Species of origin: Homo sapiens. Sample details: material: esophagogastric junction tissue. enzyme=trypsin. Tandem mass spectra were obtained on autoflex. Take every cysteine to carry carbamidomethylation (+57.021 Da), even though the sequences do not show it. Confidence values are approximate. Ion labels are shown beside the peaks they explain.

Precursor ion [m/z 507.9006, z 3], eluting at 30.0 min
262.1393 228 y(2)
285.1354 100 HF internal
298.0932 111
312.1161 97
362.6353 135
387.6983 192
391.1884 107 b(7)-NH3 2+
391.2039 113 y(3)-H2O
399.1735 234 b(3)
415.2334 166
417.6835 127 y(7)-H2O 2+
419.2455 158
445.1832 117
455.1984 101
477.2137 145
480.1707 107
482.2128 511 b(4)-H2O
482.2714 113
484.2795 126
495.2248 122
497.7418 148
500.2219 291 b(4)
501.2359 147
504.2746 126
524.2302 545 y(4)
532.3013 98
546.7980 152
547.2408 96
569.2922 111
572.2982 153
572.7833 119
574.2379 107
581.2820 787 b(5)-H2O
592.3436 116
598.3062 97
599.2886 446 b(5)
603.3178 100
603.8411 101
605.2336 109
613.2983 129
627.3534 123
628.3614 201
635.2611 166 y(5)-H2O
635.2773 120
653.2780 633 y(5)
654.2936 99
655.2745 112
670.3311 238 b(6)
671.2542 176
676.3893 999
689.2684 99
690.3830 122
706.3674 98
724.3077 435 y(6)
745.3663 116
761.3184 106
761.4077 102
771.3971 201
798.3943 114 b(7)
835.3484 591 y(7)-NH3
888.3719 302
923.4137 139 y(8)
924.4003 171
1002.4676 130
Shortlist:
1. NHFTVAQAEDFDK (99%)
Molecular formula: C67H96N18O23
Calculated monoisotopic mass: 1520.6896 Da
Mass error: -6.3 ppm
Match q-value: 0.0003
Source protein: Sulfotransferase 2A1 (SULT2A1, Q06520)
Location: 256-268
Protein's organism: Homo sapiens